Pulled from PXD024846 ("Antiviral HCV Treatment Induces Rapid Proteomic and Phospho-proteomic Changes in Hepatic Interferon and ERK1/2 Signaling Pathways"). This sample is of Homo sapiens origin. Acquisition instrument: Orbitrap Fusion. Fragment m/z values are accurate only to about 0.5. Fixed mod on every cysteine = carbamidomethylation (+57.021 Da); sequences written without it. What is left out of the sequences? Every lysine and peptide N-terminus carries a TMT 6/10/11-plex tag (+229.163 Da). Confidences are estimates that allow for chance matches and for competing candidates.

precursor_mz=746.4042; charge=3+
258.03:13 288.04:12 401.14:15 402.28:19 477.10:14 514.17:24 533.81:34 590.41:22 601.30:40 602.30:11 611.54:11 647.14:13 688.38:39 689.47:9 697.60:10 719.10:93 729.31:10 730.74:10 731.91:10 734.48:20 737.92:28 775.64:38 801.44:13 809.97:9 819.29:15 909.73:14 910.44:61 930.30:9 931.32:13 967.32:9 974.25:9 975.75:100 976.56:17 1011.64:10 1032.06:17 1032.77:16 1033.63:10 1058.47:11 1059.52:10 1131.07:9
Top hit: GS[+79.9663]LEEQLLQELSSLILR (confidence 0.99)
Molecular formula: C92[13C]4H167N23[15N]O34P | Organism: Homo sapiens | Precursor neutral mass: 2236.191 Da | Order not shown by the fragments: G1-Q6
Matched peaks: 288.04 -> y2, 401.14 -> y3, 477.10 -> b6++, 514.17 -> y4, 533.81 -> b7++, 590.41 -> b8++, 601.30 -> y5, 602.30 -> y5 isotope, 688.38 -> y6, 689.47 -> y6 isotope, 719.10 -> b10++, 775.64 -> b11++, 801.44 -> y7, 809.97 -> b12-H2O++, 819.29 -> b12++, 930.30 -> y8, 975.75 -> y16++ or b15++, 1032.06 -> b16++, 1058.47 -> y9, 1059.52 -> y9 isotope